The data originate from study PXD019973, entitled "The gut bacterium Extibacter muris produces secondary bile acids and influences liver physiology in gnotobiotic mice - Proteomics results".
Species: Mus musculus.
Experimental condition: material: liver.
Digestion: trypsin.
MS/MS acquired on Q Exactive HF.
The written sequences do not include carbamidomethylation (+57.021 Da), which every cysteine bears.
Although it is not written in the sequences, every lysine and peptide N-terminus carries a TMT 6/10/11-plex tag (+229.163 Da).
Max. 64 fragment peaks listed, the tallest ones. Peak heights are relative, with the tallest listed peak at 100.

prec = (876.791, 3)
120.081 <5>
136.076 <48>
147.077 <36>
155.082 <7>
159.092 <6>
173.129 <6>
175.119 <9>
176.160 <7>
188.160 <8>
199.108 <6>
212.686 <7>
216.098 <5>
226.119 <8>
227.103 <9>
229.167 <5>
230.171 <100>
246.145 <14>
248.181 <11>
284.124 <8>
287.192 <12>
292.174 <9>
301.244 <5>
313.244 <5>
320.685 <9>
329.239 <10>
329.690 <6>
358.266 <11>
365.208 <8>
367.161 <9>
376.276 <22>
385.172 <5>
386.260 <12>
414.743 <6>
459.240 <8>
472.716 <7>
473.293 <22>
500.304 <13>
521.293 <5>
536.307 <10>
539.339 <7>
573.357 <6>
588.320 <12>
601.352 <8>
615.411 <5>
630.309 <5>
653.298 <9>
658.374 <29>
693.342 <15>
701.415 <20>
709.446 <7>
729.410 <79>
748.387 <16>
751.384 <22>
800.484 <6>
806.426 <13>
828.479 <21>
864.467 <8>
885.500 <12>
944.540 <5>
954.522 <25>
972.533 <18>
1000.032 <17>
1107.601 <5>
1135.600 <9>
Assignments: 147.077 = y1, 246.145 = y2, 630.309 = y6, 287.192 = b1, 386.260 = b2, 500.304 = b3, 601.352 = b4, 658.374 = b5, 729.410 = b6, 828.479 = b7, 885.500 = b8, 972.533 = b9, 1135.600 = b10, 1000.032 = b15++, 954.522 = b9-H2O, 358.266 = a2, 573.357 = a4, 701.415 = a6, 800.484 = a7, 944.540 = a9, 1107.601 = a10, 199.108 = internal PE-CO, 216.098 = internal NT, 227.103 = internal PE, 284.124 = internal PEG, 385.172 = internal PEGT, 473.293 = internal DK, 588.320 = internal DKD, 751.384 = internal YDKD, 136.076 = Y immonium, 230.171 = whole tag
ID: GVNTGAVGSYIYDKDPEGTVQ
ID confidence: 0.99
Modified residues: only the fixed ones; Chemical formula: C110[13C]8H184N26[15N]2O39; Cleavages seen: 13 of 20; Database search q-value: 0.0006; Protein: Cysteine-rich protein 2 (Crip2, Q9DCT8); Location: 187-207; Precursor neutral mass: 2627.351 Da; Specificity: one end was not made by the enzyme; Residues the ladder does not order: I11-D15, P16-T19